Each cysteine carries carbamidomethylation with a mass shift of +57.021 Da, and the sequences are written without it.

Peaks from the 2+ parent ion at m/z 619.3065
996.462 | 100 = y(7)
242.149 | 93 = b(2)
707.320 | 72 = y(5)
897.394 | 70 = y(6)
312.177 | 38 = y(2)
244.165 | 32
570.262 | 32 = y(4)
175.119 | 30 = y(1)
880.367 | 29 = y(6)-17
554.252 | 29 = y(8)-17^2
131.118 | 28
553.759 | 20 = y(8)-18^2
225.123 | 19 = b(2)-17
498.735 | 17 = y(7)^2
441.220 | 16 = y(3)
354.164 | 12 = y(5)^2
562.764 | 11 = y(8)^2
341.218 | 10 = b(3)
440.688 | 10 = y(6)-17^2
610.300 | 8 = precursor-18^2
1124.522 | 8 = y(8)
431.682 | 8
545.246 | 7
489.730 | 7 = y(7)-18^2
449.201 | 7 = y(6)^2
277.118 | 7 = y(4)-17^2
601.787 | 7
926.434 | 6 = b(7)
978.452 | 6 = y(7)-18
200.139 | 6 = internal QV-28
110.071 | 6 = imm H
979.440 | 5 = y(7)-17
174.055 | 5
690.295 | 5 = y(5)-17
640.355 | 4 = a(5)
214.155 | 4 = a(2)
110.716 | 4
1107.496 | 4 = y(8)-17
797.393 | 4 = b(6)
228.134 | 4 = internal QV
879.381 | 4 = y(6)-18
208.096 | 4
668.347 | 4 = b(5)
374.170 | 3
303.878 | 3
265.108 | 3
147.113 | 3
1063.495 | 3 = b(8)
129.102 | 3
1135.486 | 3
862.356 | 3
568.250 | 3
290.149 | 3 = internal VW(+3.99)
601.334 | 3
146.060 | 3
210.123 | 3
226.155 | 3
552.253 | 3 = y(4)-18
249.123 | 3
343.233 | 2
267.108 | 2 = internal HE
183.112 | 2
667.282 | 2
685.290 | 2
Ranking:
  IQVW(+3.99)HEEHR: 0.90
Modified residues: oxidation to kynurenine on W4; Calculated mass: 1236.6000 Da; Precursor mass error: -1.2 ppm; Backbone bonds with an ion: 8 of 8; Species: Homo sapiens; Neutral mass: 1236.598 Da

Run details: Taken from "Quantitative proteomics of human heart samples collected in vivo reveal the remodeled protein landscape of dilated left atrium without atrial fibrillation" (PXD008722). The origin of the sample is Homo sapiens. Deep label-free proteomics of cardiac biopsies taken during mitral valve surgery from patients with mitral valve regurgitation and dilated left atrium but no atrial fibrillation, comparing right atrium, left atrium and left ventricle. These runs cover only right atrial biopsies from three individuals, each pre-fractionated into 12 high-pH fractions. Recorded for this sample: material: right atrium biopsy; clinical group: mitral valve regurgitation; fraction: 2. Proteins were proteolysed with trypsin. How were the spectra acquired? On Q Exactive, using HCD.